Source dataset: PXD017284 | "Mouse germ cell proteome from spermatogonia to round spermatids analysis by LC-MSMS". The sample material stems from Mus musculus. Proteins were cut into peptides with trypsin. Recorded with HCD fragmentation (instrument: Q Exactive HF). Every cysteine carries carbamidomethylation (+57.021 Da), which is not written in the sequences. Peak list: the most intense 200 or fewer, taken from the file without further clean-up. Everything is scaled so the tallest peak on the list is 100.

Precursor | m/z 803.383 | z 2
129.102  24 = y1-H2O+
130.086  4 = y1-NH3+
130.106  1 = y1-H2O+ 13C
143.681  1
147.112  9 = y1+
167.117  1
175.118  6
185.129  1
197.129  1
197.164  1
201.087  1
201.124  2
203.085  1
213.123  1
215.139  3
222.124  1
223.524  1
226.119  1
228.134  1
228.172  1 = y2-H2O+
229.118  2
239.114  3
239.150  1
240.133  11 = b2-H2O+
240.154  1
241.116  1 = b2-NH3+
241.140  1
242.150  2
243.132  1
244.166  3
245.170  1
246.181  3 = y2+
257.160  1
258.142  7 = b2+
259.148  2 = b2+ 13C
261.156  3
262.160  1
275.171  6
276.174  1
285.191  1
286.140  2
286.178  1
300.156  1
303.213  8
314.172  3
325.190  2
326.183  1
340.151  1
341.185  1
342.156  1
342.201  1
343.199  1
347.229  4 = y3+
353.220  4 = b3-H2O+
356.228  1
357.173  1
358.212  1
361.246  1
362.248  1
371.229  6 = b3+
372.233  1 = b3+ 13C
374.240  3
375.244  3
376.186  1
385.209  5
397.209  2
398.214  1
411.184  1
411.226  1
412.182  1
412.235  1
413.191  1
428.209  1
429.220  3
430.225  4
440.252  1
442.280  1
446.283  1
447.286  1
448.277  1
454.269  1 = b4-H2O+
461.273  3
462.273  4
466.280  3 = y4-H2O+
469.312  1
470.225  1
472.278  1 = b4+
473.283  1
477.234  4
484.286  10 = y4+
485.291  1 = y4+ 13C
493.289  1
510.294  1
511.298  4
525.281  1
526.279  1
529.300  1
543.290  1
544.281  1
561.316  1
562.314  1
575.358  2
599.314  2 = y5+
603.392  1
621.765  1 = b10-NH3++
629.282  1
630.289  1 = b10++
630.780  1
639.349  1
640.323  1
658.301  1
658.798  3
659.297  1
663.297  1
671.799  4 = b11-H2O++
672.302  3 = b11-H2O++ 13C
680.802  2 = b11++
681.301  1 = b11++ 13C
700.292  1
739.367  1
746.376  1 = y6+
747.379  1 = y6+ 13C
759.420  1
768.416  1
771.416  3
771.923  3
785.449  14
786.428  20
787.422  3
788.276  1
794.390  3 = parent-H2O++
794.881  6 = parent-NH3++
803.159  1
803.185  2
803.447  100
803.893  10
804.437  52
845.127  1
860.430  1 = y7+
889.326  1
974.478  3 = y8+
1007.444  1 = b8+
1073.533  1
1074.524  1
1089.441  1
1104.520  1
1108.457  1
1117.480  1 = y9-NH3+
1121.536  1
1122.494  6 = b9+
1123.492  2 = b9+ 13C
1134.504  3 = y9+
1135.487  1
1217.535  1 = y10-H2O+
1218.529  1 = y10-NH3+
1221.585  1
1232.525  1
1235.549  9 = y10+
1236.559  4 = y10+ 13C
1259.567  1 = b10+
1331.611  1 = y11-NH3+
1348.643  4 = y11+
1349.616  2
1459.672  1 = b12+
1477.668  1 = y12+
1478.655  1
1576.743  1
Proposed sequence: KEITCNNFDHTVK [firm]
Modified residues: only the fixed ones | Chemical formula: C68H108N20O23S | Calculated monoisotopic mass: 1604.7617 Da | Explained intensity: 30% | Backbone bonds with an ion: 12 of 12 | Protein: Structural maintenance of chromosomes flexible hinge domain-containing protein 1 (Smchd1, Q6P5D8) | Residues: 80-92